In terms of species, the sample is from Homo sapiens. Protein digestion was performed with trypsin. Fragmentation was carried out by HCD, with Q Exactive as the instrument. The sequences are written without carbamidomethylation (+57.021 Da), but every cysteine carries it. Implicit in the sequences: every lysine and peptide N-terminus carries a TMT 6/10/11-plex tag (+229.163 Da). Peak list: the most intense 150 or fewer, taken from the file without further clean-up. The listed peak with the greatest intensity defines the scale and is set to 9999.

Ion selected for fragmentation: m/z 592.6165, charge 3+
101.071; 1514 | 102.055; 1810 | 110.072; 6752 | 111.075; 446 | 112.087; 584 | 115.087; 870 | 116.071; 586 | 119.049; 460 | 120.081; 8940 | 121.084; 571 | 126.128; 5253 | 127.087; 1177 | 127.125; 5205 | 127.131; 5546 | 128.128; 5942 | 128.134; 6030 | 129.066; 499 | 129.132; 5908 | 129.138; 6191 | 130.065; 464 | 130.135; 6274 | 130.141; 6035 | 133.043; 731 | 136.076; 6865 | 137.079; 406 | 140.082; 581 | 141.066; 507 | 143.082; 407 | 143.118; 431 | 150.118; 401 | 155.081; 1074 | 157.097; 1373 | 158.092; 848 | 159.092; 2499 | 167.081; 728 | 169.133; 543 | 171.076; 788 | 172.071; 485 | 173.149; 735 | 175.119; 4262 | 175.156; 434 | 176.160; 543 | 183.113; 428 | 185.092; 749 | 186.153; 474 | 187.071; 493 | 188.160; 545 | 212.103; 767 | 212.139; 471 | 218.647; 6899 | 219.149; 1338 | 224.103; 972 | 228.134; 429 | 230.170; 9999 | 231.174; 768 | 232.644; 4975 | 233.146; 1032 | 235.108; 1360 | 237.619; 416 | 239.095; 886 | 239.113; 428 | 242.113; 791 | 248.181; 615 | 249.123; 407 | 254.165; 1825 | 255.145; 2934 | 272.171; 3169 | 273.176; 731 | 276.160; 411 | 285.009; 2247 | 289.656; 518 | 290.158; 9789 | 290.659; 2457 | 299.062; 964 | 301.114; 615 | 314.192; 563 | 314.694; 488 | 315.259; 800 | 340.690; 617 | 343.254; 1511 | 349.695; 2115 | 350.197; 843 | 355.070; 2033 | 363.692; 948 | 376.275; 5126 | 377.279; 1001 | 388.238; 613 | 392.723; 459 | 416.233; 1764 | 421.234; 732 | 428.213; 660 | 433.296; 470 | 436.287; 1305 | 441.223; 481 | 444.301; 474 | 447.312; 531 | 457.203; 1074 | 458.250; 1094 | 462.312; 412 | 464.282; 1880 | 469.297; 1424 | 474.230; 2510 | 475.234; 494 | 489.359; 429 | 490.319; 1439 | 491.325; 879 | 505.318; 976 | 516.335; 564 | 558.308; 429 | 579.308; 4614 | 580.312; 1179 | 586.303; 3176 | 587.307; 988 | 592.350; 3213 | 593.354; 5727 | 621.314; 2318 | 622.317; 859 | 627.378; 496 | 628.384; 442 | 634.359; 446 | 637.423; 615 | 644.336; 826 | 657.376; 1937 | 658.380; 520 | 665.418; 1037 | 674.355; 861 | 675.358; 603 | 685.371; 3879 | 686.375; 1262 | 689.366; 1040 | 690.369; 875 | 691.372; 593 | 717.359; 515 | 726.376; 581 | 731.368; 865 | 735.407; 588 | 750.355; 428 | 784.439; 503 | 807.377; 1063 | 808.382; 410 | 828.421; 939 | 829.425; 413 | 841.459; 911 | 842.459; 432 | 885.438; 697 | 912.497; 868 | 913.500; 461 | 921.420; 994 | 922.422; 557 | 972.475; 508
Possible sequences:
1) PHDFENGEYWPR, probability 0.99
Modified residues: only the fixed ones; Molecular formula: C79[13C]4H111N20[15N]O23; Precursor error: +0.6 ppm; Bond coverage: 10 of 11; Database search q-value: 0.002; From protein: Complement factor B (CFB, P00751); Position in protein: 106-117; Taxon: Homo sapiens; Observed mass: 1774.828 Da
Labelled peaks:
102.055 immonium E
110.072 immonium H
111.075 immonium H 13C
112.087 immonium R-NH3
120.081 immonium F
121.084 immonium F 13C
126.128 tag reporter
127.125 tag reporter
127.131 tag reporter
128.128 tag reporter
128.134 tag reporter
129.132 tag reporter
129.138 tag reporter
130.135 tag reporter
130.141 tag reporter
136.076 immonium Y
137.079 immonium Y 13C
158.092 y1-NH3
159.092 immonium W
172.071 int. NG
175.119 y1
187.071 int. GE
230.170 cleaved tag
231.174 cleaved tag 13C
232.644 b2++
233.146 b2++ 13C
255.145 y2-NH3
272.171 y2
273.176 y2 13C
290.158 b3++
290.659 b3++ 13C
301.114 int. ENG
363.692 b4++
428.213 b5++
436.287 a2
441.223 y3-NH3
458.250 y3
464.282 b2
579.308 b3
580.312 b3 13C
621.314 y4
622.317 y4 13C
726.376 b4
750.355 y5
807.377 y6
808.382 y6 13C
921.420 y7
922.422 y7 13C